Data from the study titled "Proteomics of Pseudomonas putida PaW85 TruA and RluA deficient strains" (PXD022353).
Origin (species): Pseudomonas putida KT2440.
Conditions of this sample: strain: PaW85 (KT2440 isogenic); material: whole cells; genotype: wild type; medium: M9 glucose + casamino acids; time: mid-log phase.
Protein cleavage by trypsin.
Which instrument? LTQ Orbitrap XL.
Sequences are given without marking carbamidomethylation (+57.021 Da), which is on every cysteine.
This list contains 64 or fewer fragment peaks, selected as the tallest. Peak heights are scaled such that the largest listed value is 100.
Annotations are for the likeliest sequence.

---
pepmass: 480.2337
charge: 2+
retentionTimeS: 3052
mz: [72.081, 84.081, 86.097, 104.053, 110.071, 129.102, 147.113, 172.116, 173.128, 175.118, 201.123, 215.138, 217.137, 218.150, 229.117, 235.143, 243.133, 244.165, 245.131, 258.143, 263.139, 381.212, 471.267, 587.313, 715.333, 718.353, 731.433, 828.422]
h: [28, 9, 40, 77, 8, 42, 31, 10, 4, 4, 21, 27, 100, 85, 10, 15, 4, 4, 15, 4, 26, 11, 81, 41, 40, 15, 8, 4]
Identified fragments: 175.12 -> y1, 471.27 -> y4, 715.33 -> y6, 828.42 -> y7, 245.13 -> b2, 217.14 -> a2, 215.14 -> internal LE-CO, 243.13 -> internal LE, 86.10 -> immonium L/I, 104.05 -> immonium M
Putative peptide: MLEDPQAR - high
PTMs: none
Precursor mass error: -1.4 ppm
Backbone bonds with an ion: 4 of 7
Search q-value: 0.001
Protein: Lipopolysaccharide glucosyltransferase I (waaG, Q88QZ1)
Precursor neutral mass: 958.453 Da